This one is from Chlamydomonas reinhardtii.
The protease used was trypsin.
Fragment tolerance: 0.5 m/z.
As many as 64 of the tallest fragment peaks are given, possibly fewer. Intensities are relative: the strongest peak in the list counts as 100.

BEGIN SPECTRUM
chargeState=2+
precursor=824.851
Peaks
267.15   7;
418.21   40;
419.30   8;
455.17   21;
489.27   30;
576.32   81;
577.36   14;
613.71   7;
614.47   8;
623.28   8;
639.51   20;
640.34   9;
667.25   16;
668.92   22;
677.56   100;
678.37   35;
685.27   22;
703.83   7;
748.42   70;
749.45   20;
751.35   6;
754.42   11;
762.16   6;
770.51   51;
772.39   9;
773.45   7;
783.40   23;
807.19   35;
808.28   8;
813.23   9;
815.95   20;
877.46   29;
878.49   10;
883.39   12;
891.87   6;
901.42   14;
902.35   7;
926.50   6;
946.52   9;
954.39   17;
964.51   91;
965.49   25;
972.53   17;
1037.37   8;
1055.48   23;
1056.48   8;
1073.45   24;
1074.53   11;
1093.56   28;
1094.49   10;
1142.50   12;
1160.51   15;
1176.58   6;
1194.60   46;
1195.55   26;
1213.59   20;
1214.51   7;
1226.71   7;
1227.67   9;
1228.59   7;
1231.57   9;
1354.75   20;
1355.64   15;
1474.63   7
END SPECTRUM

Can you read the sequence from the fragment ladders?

With m/z 824.851 and charge 2+, the precursor has a neutral mass of 1647.687 Da.

y series, read from the C-terminus, starting from water plus a proton (19.018):
y? 418.21: +399.19 = unidentified residues
y? 489.27: +71.06 = A
y? 576.32: +87.05 = S
y? 748.42: +172.10 = a gap, perhaps A + T, or D + G
y? 877.46: +129.04 = E
y? 964.51: +87.05 = S
y? 1093.56: +129.05 = E
y? 1194.60: +101.04 = T
y? 1354.75: +160.15 = C(+57.02)
Delta (MH+ - last y): 293.94 = a gap, perhaps F + F, or F + M(+15.99), or M + Y, or M(+15.99) + M(+15.99)

b ions read from the N-terminal end; the starting point is a proton (1.007):
b? 455.17: +454.16 = unidentified residues
b? 685.27: +230.10 = a gap, perhaps D + D, or E + T, or M + V
b? 772.39: +87.12 = S
b? 901.42: +129.03 = E
b? 972.53: +71.11 = A
b? 1073.45: +100.92 = T
b? 1160.51: +87.06 = S
b? 1231.57: +71.06 = A
b? 1474.63: +243.06 = a gap, perhaps D + K/Q, or E + N, or G + W, or R + S
From the final b ion to the whole peptide (MH+ minus water): 156.05 = R

So far the sequence reads [293.94 Da]C(+57.02)TESEATSA[243.06 Da]R, with masses in place of the unread parts.

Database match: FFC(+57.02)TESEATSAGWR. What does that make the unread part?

- FF: calculated 294.137, observed 293.94
- GW: calculated 243.101, observed 243.06
Peptide mass: 1647.699 Da (calculated).

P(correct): 99%
Peaks accounted for: y(3) 418.21 | y(4) 489.27 | y(5) 576.32 | y(7) 748.42 | y(8) 877.46 | y(9) 964.51 | y(10) 1093.56 | y(11) 1194.60 | y(12) 1354.75 | y(13)^2 751.35 | b(3) 455.17 | b(5) 685.27 | b(6) 772.39 | b(7) 901.42 | b(8) 972.53 | b(9) 1073.45 | b(10) 1160.51 | b(11) 1231.57 | b(13) 1474.63 | y(9)-H2O 946.52 | y(11)-H2O 1176.58 | y(12)-H2O^2 668.92 | b(5)-H2O 667.25 | b(6)-H2O 754.42 | b(7)-H2O 883.39 | b(8)-H2O 954.39 | b(9)-H2O 1055.48 | b(10)-H2O 1142.50 | b(11)-H2O 1213.59 | a(2) 267.15 | y(6) or y(12)^2 677.56 | precursor-H2O^2 815.95 | y(3) 13C 419.30 | y(5) 13C 577.36 | y(7) 13C 749.45 | y(8) 13C 878.49 | b(7) 13C 902.35 | y(9) 13C 965.49 | b(9)-H2O 13C 1056.48 | b(9) 13C 1074.53 | y(10) 13C 1094.49 | y(11) 13C 1195.55 | y(12) 13C 1355.64